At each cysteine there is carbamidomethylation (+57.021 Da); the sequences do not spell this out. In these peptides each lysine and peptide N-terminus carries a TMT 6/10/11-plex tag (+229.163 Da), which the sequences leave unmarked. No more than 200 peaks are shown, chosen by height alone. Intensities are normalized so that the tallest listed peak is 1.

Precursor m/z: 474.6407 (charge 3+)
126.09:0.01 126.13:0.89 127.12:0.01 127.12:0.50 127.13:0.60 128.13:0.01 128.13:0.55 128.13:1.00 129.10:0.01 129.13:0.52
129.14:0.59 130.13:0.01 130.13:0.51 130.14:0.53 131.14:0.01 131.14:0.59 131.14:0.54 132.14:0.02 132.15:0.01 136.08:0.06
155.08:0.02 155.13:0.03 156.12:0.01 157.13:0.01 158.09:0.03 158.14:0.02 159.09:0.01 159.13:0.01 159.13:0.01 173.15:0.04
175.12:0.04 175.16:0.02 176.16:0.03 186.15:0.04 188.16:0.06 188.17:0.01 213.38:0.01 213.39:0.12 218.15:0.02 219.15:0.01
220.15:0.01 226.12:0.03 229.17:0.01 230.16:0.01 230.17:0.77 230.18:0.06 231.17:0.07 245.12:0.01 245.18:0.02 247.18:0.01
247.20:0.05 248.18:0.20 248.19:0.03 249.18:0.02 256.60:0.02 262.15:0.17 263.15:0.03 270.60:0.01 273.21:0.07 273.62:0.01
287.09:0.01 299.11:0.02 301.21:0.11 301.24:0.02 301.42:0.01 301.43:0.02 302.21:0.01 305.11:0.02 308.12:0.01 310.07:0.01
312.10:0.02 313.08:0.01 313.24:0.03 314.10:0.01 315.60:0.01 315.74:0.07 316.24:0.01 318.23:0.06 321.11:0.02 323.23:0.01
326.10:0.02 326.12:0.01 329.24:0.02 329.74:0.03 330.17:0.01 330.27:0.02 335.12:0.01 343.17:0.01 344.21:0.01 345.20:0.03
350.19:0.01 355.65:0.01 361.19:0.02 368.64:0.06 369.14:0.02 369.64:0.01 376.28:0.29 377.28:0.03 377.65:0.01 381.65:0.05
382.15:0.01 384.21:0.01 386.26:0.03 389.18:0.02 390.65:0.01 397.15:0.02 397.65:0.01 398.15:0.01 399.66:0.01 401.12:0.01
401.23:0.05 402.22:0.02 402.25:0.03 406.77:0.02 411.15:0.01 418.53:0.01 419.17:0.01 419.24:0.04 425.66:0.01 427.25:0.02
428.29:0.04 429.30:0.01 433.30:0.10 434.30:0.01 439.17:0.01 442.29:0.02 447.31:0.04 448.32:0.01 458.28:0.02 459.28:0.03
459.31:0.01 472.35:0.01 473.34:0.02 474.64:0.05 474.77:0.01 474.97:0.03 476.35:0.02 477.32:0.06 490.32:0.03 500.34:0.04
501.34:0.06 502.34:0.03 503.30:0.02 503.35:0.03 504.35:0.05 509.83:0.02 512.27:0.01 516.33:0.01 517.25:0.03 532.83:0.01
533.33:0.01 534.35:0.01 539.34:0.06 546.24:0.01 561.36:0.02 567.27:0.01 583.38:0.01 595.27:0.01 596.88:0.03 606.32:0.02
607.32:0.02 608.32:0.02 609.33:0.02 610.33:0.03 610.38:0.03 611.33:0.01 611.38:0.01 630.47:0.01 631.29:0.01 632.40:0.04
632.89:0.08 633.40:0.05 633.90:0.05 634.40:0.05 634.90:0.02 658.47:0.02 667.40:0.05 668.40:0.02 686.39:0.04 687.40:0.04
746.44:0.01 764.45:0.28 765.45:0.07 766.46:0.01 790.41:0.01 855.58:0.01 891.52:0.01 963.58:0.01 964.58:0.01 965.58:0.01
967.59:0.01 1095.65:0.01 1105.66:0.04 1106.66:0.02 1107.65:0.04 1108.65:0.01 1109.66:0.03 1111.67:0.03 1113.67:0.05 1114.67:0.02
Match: AKPGAYK (high)
Mods: only the fixed ones
Formula: C58[13C]12H115N12[15N]3O15
Matched intensity: 71%
Stretches of unproven order: none
Labelled peaks:
376.28: y_1
539.34: y_2
610.38: y_3
667.40: y_4
764.45: y_5
561.36: y_6++
301.21: b_1
658.47: b_2
329.74: b_2++
406.77: b_4++
442.29: b_5++
273.21: a_1
630.47: a_2
474.64: precursor+++
226.12: int(PGA)
389.18: int(PGAY)
583.38: int(KPGA)
136.08: immonium Y
230.17: tag ion
126.13: tag reporter
127.12: tag reporter
127.12: tag reporter
127.13: tag reporter
128.13: tag reporter
128.13: tag reporter
128.13: tag reporter
129.13: tag reporter
129.14: tag reporter
130.13: tag reporter
130.13: tag reporter
130.14: tag reporter
131.14: tag reporter
131.14: tag reporter
131.14: tag reporter
132.14: tag reporter M+1
132.15: tag reporter M+1
231.17: tag ion M+1
377.28: y_1 M+1
474.97: precursor+++ M+1
611.38: y_3 M+1
668.40: y_4 M+1
765.45: y_5 M+1
766.46: y_5 M+2

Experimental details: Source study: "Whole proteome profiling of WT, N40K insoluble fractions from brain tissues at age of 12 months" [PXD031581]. Organism(s): Mus musculus. The protease used was trypsin. MS/MS on Q Exactive HF, fragmentation by HCD.